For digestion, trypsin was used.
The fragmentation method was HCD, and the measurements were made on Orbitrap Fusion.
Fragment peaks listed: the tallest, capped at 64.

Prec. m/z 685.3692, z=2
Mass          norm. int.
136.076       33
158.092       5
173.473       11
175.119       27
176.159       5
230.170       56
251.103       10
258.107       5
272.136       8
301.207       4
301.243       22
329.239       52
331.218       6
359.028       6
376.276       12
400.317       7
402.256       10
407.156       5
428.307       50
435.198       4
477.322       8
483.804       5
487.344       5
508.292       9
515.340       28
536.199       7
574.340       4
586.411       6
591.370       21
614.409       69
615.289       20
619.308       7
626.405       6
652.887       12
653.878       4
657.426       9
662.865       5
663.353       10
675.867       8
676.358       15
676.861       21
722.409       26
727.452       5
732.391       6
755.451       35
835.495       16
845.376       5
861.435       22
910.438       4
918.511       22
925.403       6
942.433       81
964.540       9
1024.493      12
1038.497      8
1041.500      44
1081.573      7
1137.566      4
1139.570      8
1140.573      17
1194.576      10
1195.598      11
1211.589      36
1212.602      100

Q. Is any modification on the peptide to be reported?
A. Yes. Present: a TMT 6/10/11-plex tag on the N-terminus.

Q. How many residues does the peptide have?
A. The peptide has 9 residues.

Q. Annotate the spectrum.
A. 175.119 y1; 615.289 y4; 845.376 y6; 942.433 y7; 1041.500 y8; 329.239 b1; 428.307 b2; 626.405 b4; 755.451 b5; 918.511 b6; 1081.573 b7; 158.092 y1-NH3; 272.136 y2-NH3; 435.198 y3-NH3; 925.403 y7-NH3; 301.243 a1; 400.317 a2; 727.452 a5; 676.358 parent-H2O(2+); 676.861 parent-NH3(2+); 136.076 imm(Y); 230.170 cleaved tag

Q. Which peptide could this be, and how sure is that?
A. [TMT6plex]-VVPTEYYNR
ID confidence: 0.99